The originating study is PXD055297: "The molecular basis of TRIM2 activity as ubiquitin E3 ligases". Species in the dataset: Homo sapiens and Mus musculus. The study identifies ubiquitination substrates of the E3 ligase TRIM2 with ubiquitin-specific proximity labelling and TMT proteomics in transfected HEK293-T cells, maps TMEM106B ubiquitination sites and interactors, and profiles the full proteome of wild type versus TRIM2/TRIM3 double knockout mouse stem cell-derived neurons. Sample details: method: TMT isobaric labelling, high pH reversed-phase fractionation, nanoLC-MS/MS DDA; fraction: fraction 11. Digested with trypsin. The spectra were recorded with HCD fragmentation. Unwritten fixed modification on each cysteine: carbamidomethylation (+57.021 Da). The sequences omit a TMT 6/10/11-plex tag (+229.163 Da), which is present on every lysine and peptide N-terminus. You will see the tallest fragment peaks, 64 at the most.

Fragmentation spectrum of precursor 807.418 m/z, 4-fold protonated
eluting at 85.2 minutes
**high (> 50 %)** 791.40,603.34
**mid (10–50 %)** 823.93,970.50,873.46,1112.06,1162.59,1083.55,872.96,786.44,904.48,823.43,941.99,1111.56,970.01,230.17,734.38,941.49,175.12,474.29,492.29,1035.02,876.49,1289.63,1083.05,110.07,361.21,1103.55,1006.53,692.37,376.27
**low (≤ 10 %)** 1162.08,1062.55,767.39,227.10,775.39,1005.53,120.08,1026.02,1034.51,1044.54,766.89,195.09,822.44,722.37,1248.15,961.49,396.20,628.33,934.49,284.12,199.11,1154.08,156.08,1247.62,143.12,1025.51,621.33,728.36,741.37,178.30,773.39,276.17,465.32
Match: MLEMGITGPEGHVLSRPEELEAEAVFR
How sure: 99%
Mods: only the fixed ones
Chemical formula: C138[13C]4H229N36[15N]O44S2
Cleavages seen: 18 of 26
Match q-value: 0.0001
Neutral mass: 3225.643 Da
Order not shown by the fragments: P9-E10, S15-R16, P17-E21, A24-F26
Interpreted peaks:
| m/z | ion |
|---|---|
| 110.07 | immonium H |
| 120.08 | immonium F |
| 175.12 | y(1) |
| 195.09 | internal GH |
| 199.11 | internal PE-CO |
| 227.10 | internal PE |
| 230.17 | tag ion |
| 284.12 | internal GPE |
| 361.21 | b(1) |
| 474.29 | b(2) |
| 492.29 | y(4) |
| 603.34 | b(3) |
| 621.33 | y(5) |
| 692.37 | y(6) |
| 722.37 | y(19)^3 |
| 734.38 | b(4) |
| 741.37 | y(20)^3 |
| 766.89 | y(13)^2 |
| 767.39 | y(13)^2 M+1 |
| 773.39 | b(5)-H2O |
| 791.40 | b(5) |
| 823.43 | y(14)^2 |
| 823.93 | y(14)^2 M+1 |
| 872.96 | y(15)^2 |
| 873.46 | y(15)^2 M+1 |
| 876.49 | a(6) |
| 904.48 | b(6) |
| 941.49 | y(16)^2 |
| 941.99 | y(16)^2 M+1 |
| 961.49 | y(17)-NH3^2 |
| 970.01 | y(17)^2 |
| 970.50 | y(17)^2 M+1 |
| 1005.53 | b(7) |
| 1044.54 | b(8)-H2O |
| 1062.55 | b(8) |
| 1083.05 | y(19)^2 |
| 1083.55 | y(19)^2 M+1 |
| 1111.56 | y(20)^2 |
| 1112.06 | y(20)^2 M+1 |
| 1162.08 | y(21)^2 |
| 1289.63 | y(11) |